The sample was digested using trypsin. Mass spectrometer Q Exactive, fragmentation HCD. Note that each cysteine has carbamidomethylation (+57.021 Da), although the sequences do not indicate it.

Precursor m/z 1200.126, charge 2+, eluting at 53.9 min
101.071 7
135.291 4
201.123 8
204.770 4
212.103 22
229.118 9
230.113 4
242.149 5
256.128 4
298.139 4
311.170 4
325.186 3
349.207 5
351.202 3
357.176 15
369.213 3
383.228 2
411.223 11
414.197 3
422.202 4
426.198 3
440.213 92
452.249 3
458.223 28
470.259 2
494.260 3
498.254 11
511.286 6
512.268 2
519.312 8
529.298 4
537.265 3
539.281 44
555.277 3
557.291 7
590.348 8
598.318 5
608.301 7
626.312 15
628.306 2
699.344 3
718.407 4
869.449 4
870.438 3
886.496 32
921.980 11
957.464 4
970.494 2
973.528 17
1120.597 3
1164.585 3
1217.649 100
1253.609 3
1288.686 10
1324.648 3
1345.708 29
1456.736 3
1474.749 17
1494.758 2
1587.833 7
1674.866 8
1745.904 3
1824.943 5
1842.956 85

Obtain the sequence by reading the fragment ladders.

The neutral mass is 2398.237 Da for the 2+ precursor at m/z 1200.126.

We read the y series from the C-terminus, starting from water plus a proton (19.018):
y? 349.207: +330.189 = a gap, not read here
y? 519.312: +170.105 = perhaps A + V, or G + L/I (order unknown)
y? 590.348: +71.036 = A
y? 718.407: +128.059 = Q
y? 886.496: +168.089 = perhaps A + P (order unknown)
y? 973.528: +87.032 = S
y? 1120.597: +147.069 = F
y? 1217.649: +97.052 = P
y? 1288.686: +71.037 = A
y? 1345.708: +57.022 = G
y? 1474.749: +129.041 = E
y? 1587.833: +113.084 = L/I
y? 1674.866: +87.033 = S
y? 1745.904: +71.038 = A
y? 1842.956: +97.052 = P
Going from the last y ion to the whole peptide (MH+): 556.29 = a gap, not read here

Starting from a proton (1.007), the b series reads from the N-terminus:
b2 229.118: +228.111 = perhaps D + L/I, or E + V, or M + P (order unknown)
b3 357.176: +128.058 = Q
b4 458.223: +101.047 = T
b5 557.291: +99.068 = V

Combined: <228.111>QTVPASLEGAPFS<168.089>QA<170.105><330.189>. These steps give only the mass of each gap. Any L could be I.

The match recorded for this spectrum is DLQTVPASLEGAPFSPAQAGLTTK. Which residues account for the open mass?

228.111 = DL (calculated 228.111)
168.089 = PA (calculated 168.090)
170.105 = GL (calculated 170.106)
330.189 = TTK (calculated 330.190)
Calculated mass 2398.238 Da; observed 2398.237 Da.

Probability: 99%
Matched peaks: Imm-Q (101.071), a2 (201.123), internal QT-H2O (212.103), b2 (229.118), internal QT (230.113), internal LQ (242.149), internal PAS (256.128), y3 (349.207), b3 (357.176), internal TVPA (369.213), b4-H2O (440.213), b4 (458.223), internal PASLE (498.254), y5 (519.312), a5 (529.298), b5-H2O (539.281), internal PASLEG (555.277), b5 (557.291), y6 (590.348), internal PFSPAQ (628.306), y7 (718.407), y9 (886.496), y19²⁺ (921.980), y10 (973.528), y11 (1120.597), b12-H2O (1164.585), y12 (1217.649), y13 (1288.686), y14 (1345.708), y15-H2O (1456.736), y15 (1474.749), y16 (1587.833), y17 (1674.866), y18 (1745.904), y19-H2O (1824.943), y19 (1842.956)